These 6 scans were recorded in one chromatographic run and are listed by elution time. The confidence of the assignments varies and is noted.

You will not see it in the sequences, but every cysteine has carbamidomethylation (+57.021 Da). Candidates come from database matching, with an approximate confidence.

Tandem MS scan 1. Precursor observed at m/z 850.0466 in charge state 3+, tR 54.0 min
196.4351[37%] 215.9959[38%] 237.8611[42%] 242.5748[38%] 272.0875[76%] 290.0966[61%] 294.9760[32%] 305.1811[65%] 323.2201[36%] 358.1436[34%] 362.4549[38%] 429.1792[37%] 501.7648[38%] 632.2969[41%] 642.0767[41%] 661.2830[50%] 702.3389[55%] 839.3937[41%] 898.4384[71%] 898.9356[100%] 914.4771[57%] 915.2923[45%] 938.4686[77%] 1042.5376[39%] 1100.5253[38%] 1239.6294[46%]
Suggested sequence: DSSMSSSAPMEAQTTVVHNPADGTK (confidence 0.90)
PTMs: none
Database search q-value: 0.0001
Source protein: calcium/calmodulin-dependent protein kinase (camk2g2, A0A671XRV2)
Matched peaks: y3+ (305.1811), y7+ (702.3389), y8+ (839.3937), y9+ (938.4686), y12+ (1239.6294), y17++ (898.4384), b3+ (290.0966), b3-H2O+ (272.0875), int PME (358.1436), int APME (429.1792), y17++ isotope (898.9356)

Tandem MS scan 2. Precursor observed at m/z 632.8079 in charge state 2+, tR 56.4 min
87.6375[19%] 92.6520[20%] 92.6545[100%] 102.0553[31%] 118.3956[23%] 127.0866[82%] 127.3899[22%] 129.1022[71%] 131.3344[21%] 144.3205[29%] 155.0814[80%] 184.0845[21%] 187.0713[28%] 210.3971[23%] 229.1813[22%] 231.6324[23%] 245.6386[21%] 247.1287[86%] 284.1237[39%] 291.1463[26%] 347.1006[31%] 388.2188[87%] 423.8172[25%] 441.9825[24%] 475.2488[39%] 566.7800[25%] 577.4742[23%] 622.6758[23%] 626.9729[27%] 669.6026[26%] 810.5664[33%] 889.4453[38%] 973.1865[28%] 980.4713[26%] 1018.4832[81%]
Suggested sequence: KITITDCGELD (confidence 0.60)
Matched peaks: y2+ (247.1287), b8+ (889.4453), b9+ (1018.4832), immonium E (102.0553)

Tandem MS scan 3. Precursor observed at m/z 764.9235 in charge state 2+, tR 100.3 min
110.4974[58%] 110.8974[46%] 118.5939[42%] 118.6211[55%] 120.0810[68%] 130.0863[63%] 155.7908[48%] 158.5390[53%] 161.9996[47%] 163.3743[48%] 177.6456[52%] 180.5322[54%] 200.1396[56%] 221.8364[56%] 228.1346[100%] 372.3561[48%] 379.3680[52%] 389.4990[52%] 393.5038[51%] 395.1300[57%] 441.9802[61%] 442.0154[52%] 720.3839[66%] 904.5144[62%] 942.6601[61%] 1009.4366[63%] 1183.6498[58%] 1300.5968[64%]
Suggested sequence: NLTPQAALSPEFLK (confidence 0.60)
Matched peaks: y6+ (720.3839), y8+ (904.5144), b2+ (228.1346), y1-NH3+ (130.0863), y11-NH3+ (1183.6498), a2+ (200.1396), immonium F (120.0810)

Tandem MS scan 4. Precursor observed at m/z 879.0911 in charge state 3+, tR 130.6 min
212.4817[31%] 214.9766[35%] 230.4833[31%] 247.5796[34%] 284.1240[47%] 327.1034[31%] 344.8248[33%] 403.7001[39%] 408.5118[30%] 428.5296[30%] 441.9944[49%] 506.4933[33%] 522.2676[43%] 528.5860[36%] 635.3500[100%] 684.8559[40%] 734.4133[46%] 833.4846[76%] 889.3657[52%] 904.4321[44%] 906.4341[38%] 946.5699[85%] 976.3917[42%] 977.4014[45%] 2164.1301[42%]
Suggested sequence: IYSHDGTDSPADSDDIIVVLNNFK (confidence 0.90)
PTMs: none
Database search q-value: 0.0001
Source protein: UDP-glucose ceramide glucosyltransferase-like 1 (UGGT1, A0A671YMB6)
Matched peaks: y4+ (522.2676), y5+ (635.3500), y6+ (734.4133), y7+ (833.4846), y8+ (946.5699), b8+ (889.3657), b9+ (976.3917), int PAD (284.1240), b9+ isotope (977.4014)

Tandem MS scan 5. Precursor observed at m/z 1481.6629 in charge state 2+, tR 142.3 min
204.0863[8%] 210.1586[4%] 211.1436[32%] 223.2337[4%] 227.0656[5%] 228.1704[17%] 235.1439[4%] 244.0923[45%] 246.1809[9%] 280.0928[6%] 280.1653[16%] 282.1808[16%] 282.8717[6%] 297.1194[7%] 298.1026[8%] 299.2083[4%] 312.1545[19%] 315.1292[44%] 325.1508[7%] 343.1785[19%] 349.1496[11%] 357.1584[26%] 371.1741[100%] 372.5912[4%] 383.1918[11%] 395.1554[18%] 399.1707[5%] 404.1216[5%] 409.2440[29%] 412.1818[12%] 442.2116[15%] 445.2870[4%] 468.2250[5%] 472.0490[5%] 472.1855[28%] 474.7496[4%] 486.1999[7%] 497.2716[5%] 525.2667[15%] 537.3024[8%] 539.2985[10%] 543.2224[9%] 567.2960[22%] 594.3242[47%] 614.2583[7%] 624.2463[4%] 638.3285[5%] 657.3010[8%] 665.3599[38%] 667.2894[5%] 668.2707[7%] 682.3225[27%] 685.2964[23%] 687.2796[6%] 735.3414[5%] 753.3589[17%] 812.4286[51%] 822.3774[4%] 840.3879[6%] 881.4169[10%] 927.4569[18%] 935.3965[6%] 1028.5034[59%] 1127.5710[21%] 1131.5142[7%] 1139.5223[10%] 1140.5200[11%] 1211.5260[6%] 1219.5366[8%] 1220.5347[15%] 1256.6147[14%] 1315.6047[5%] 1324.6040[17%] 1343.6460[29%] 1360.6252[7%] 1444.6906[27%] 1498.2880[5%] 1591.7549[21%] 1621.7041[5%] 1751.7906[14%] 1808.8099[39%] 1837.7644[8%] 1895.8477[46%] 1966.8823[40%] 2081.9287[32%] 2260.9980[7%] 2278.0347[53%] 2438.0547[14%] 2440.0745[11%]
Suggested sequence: DQAPICPVDASGCFTSEVTDFAGQYVK (confidence 0.99)
PTMs: only the fixed ones
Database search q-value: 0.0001
Source protein: Isoleucine--tRNA ligase, cytoplasmic (IARS1, A0A671U5C9)
Matched peaks: y2+ (246.1809), y3+ (409.2440), y4+ (537.3024), y5+ (594.3242), y6+ (665.3599), y7+ (812.4286), y8+ (927.4569), y9+ (1028.5034), y10+ (1127.5710), y11+ (1256.6147), y12+ (1343.6460), y13+ (1444.6906), y14+ (1591.7549), y15+ (1751.7906), y16+ (1808.8099), y17+ (1895.8477), y18+ (1966.8823), y21+ (2278.0347), y21++ (1139.5223), y22+ (2438.0547), y22++ (1219.5366), y24++ (1324.6040), b2+ (244.0923), b3+ (315.1292), b4+ (412.1818), b5+ (525.2667), b6+ (685.2964), b8+ (881.4169), b12+ (1211.5260), y2-H2O+ (228.1704), y21-NH3+ (2260.9980), y24-H2O++ (1315.6047), b2-NH3+ (227.0656), b3-H2O+ (297.1194), b3-NH3+ (298.1026), b4-NH3+ (395.1554), b6-H2O+ (667.2894), b6-NH3+ (668.2707), a5+ (497.2716), a6+ (657.3010), int PI (211.1436), int API (282.1808), int PVD (312.1545), int GQY (349.1496), int CPV (357.1584), int PIC (371.1741), int PVDA (383.1918), int APIC (442.2116), int PICP (468.2250), int CPVD (472.1855), int PICPV (567.2960), int PICPVD (682.3225)

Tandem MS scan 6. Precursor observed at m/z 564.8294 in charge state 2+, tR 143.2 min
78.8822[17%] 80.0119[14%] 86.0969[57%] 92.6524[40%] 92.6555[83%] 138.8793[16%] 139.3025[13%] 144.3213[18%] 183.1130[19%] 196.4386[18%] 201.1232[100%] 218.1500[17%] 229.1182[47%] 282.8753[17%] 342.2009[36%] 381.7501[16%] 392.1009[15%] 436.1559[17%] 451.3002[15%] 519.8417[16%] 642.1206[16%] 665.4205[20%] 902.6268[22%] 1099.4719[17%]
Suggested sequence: DLLDILVEAK (confidence 0.90)
PTMs: none
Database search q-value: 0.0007
Matched peaks: y2+ (218.1500), b2+ (229.1182), b3+ (342.2009), a2+ (201.1232), immonium L/I (86.0969)

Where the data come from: The sample was sourced from Sparus aurata. The sample: material: skin mucus; treatment: hypoxia. The digest was prepared with trypsin. Tandem mass spectra were obtained on Q Exactive.